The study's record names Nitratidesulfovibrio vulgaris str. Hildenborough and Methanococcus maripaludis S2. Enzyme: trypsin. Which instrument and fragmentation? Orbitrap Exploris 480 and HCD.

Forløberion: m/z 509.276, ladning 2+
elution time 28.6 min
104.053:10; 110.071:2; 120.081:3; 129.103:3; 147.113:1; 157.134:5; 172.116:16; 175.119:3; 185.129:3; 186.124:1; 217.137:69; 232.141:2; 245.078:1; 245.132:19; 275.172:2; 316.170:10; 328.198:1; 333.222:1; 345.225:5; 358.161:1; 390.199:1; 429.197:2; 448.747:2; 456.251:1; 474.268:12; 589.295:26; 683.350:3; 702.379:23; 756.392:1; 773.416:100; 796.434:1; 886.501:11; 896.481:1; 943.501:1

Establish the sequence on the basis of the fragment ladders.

Given a precursor m/z of 509.276 and a charge of 2+, the neutral mass equals 1016.537 Da.

The y-ion series, read from the C-terminus, with a start of 19.018 (water plus a proton):
y1 175.119: +156.101 = R
y2 232.141: +57.022 = G
y3 345.225: +113.084 = L/I
y4 474.268: +129.043 = E
y5 589.295: +115.027 = D
y6 702.379: +113.084 = L/I
y7 773.416: +71.037 = A
y8 886.501: +113.085 = L/I
Taking the last y ion from MH+ leaves 131.04 = M

Here is the b series, read from the N-terminus and starting from a proton (1.007):
b2 245.132: +244.125 = a gap that may be F + P, or L/I + M (this step gives no order)
b3 316.170: +71.038 = A

MIAIDELGR, calculated mass 1016.532 Da, is the peptide that was matched. The ladders do not distinguish L from I.

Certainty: 0.99
Peak identities: 104.053 immonium M; 157.134 int. IA-CO; 175.119 y1; 185.129 int. IA; 217.137 a2; 232.141 y2; 245.078 int. DE; 245.132 b2; 316.170 b3; 328.198 y3-NH3; 345.225 y3; 358.161 int. IDE; 429.197 int. AIDE; 474.268 y4; 589.295 y5; 702.379 y6; 756.392 y7-NH3; 773.416 y7; 886.501 y8